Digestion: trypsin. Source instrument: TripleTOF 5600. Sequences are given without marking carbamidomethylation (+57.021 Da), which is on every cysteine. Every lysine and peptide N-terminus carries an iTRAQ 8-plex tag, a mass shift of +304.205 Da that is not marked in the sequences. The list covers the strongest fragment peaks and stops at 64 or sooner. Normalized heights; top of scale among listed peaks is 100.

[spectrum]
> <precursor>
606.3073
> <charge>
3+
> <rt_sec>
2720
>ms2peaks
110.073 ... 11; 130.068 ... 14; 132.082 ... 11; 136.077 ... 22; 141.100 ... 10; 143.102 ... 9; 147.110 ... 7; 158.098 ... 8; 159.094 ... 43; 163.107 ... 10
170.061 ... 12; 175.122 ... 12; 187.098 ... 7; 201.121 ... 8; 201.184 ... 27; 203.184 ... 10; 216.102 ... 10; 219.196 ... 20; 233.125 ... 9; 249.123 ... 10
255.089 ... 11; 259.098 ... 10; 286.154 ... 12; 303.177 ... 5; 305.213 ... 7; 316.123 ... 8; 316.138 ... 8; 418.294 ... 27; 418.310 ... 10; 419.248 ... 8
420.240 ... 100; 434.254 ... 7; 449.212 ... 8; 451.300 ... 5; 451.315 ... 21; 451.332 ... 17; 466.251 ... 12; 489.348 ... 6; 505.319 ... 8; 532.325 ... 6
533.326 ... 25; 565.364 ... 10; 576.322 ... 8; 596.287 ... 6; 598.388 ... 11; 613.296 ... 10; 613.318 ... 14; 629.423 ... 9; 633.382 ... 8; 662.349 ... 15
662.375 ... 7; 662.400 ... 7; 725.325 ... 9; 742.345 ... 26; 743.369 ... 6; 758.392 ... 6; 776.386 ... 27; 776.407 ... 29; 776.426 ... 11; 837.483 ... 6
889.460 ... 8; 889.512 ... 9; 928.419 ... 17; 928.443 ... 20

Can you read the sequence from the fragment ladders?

In neutral form, the 3+ precursor at m/z 606.3073 has a mass of 1815.900 Da.

y series read C-terminus first; origin at water plus a proton (19.018):
y1 175.122: +156.104 = R
y2 303.177: +128.055 = Q
y4 613.318: +310.141 = maybe F + Y; order not shown
y5 742.345: +129.027 = E
y6 928.419: +186.074 = W
From the final y ion to the whole peptide (MH+): 888.49 = a gap (residues unknown)

b series read N-terminus first; origin at a proton (1.007):
b1 420.240: +419.233 = D with the terminal +304.21
b2 533.326: +113.086 = L/I
b3 662.375: +129.049 = E
b4 776.407: +114.032 = N

b 776.407 plus y 928.419 differs from the neutral mass plus two protons by 113.09 = L/I

Reading, N- to C-terminus: DLENLWE<310.141>QR (unresolved stretches are given as masses). Each L may be isoleucine.

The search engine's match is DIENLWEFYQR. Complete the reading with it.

The gap of 310.141 is FY, calculated 310.132.
Calculated mass 1815.910 Da; observed 1815.900 Da.

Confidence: 0.99
Peaks accounted for:
Imm-Y 136.08
Imm-W 159.09
y1 175.12
y2-NH3 286.15
y2 303.18
tag ion 305.21
b1 420.24
y3-NH3 449.21
a2 505.32
b2 533.33
y4-NH3 596.29
y4 613.32
b3 662.38
y5-NH3 725.33
y5 742.35
b4-H2O 758.39
b4 776.41
y6 928.42